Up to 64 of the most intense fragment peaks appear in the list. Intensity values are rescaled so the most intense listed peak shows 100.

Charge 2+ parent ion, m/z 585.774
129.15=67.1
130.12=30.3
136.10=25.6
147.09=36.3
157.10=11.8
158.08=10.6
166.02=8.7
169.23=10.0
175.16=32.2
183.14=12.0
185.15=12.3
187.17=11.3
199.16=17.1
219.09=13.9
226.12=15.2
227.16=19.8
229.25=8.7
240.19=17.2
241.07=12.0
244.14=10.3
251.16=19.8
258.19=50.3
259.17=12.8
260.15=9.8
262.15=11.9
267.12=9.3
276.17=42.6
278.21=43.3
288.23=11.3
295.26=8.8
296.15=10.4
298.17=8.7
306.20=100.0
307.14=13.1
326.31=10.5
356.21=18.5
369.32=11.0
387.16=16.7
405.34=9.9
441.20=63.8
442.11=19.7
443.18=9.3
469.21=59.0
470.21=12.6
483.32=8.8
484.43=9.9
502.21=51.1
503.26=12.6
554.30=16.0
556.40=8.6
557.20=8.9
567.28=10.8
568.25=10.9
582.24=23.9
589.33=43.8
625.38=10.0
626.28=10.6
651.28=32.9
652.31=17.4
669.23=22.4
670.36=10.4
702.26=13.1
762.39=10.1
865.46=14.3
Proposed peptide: (-17.03)-QGHYLSPEEK
How sure: 0.99
Alternative assignments: n/a
Mods: cyclisation to pyroglutamate on the N-terminus
Monoisotopic mass: 1169.5353 Da
Explained intensity: 58%
Backbone bonds with an ion: 7 of 9
Organism: Mus musculus
Order not fixed by the main ion series: Q1-H3
Explained peaks:
306.20,b3+
129.15,y1-H2O+
441.20,a4+
469.21,b4+
502.21,y4+
258.19,y2-H2O+
589.33,y5+
278.21,a3+
276.17,y2+
147.09,y1+
651.28,b6-H2O+
136.10,Imm-Y
582.24,b5+
669.23,b6+
387.16,y3-H2O+
865.46,y7+
702.26,y6+
470.21,b4+ isotope
503.26,y4+ isotope
670.36,b6+ isotope
405.34,y3+
295.26,y5++

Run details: The sample was obtained from Mus musculus. Experimental condition: material: spinal cord lysate; extract: SDS-PAGE gel slice, in-gel trypsin digest. Acquired on Orbitrap Fusion Lumos. The fragment scans are low resolution (about ±0.5 m/z).